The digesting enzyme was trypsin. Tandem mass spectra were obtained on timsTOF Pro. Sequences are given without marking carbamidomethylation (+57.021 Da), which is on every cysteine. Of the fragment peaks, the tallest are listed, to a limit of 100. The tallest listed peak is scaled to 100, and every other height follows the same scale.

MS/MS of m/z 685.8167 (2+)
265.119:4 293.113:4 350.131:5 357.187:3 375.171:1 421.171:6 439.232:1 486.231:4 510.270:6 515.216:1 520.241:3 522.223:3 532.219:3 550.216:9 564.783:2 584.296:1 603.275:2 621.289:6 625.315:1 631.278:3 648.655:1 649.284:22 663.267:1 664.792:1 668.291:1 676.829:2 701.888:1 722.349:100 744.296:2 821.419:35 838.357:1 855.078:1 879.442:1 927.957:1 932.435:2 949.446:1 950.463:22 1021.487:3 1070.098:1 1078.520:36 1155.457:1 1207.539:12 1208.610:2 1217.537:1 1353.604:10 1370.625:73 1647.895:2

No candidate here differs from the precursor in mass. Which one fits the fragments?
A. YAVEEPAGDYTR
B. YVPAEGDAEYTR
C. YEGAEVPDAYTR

C. Count the b and y ions that match: 2 for A, 2 for B and 12 for C.

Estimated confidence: 0.99
Peak identities:
a2	265.119
b2	293.113
b3	350.131
b4	421.171
y3	439.232
y4	510.270
a5	522.223
b5	550.216
a6	621.289
b6-H2O	631.278
b6	649.284
y6	722.349
y7	821.419
y8-H2O	932.435
y8	950.463
y9	1021.487
y10	1078.520
parent	1370.625